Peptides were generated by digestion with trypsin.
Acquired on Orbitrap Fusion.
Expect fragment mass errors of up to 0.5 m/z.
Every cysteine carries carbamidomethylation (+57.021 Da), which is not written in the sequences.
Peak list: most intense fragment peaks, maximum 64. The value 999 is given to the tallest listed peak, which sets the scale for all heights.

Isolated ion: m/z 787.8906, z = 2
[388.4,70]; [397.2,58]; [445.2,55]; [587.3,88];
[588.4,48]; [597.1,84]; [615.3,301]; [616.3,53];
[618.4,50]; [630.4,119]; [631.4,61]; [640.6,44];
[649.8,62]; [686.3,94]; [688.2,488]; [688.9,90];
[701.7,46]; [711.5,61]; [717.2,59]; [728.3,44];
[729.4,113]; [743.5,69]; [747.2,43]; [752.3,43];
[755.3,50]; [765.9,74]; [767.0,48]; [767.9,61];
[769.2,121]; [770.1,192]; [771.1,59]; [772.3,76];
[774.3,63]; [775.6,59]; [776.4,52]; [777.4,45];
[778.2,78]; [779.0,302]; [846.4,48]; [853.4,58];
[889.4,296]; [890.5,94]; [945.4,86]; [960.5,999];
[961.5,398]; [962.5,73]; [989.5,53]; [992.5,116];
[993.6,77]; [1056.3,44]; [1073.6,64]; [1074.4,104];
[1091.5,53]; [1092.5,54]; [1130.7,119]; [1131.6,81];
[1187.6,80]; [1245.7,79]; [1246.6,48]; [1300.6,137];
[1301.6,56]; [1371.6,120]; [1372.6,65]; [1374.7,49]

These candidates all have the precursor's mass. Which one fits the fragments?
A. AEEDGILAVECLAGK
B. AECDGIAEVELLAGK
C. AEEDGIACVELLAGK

Best fit: C

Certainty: confident
Fragment assignments:
* 960.5 = y9
* 688.2 = y13(2+)
* 961.5 = y9 isotope
* 779.0 = p-18(2+)
* 615.3 = b6
* 889.4 = y8
* 1300.6 = b12
* 1371.6 = b13
* 630.4 = y6
* 1130.7 = y11
* 729.4 = y7
* 1074.4 = b10
* 890.5 = y8 isotope
* 686.3 = b7
* 587.3 = a6
* 945.4 = b9
* 597.1 = b6-18
* 1131.6 = y11 isotope
* 1187.6 = b11
* 1245.7 = y12
* 388.4 = y4
* 1372.6 = b13 isotope
* 1073.6 = y10
* 631.4 = y6 isotope
* 711.5 = y7-18
* 1301.6 = b12 isotope
* 445.2 = b4
* 616.3 = b6 isotope
* 1374.7 = y13
* 1246.6 = y12 isotope
* 846.4 = b8